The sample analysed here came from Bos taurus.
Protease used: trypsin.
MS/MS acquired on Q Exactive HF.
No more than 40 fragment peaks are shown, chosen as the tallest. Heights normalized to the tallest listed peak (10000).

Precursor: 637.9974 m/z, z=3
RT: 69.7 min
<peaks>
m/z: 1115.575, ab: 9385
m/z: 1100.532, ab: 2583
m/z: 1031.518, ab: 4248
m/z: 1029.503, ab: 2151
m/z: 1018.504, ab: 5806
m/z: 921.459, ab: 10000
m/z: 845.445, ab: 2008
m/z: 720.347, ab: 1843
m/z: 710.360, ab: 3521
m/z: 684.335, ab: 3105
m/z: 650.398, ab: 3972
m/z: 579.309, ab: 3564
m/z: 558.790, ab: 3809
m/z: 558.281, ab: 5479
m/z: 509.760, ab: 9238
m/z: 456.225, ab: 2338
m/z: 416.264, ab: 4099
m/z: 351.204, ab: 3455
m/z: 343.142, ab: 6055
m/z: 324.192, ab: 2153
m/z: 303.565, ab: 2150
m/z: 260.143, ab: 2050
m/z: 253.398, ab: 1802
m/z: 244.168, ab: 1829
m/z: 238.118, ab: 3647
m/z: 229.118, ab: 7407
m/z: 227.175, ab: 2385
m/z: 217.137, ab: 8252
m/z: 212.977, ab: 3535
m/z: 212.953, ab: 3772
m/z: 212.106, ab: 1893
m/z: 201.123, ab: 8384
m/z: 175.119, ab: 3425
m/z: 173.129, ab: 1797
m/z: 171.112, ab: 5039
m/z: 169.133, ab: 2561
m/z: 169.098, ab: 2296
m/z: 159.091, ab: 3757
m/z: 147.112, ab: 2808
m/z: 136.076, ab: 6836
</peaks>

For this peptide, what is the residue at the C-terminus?
Arginine (R).

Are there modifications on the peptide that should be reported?
Yes, it has propionamide on C6.

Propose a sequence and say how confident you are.
EVIPAC[Propionamide]LPPPNYMVAAR (confidence 0.99)

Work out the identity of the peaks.
136.076: Imm-Y | 169.098: int PA | 171.112: int VA | 175.119: y1 | 201.123: a2 | 229.118: b2 | 324.192: b3-H2O | 343.142: int PAC[Propionamide] | 416.264: y4 | 456.225: int IPAC[Propionamide] | 509.760: y9²⁺ | 558.281: y10²⁺ | 684.335: b6 | 710.360: y6 | 921.459: y8 | 1018.504: y9 | 1115.575: y10